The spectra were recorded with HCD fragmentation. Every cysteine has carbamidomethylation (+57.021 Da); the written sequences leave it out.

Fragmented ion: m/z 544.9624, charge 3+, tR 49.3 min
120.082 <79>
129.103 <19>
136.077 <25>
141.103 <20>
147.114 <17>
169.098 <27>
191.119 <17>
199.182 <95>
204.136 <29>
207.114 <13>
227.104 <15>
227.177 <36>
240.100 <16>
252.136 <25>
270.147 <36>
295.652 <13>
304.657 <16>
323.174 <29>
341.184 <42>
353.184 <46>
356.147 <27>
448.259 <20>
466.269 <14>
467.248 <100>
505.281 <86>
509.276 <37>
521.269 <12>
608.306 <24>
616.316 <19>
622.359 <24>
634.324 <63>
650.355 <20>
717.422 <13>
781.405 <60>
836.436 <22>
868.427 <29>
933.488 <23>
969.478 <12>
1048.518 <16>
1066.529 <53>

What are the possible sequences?
LLPATAPTSFEGPFGK
P(correct): 0.99

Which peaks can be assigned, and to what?
imm(F) (120.082); y1-H2O (129.103); internal PA-CO (141.103); y1 (147.114); internal PA (169.098); a2 (199.182); y2 (204.136); b2 (227.177); internal PAT-H2O (252.136); internal PAT (270.147); internal PATA (341.184); y4 (448.259); y5 (505.281); y6-H2O (616.316); y6 (634.324); y8 (868.427); y9 (969.478); y10-H2O (1048.518); y10 (1066.529)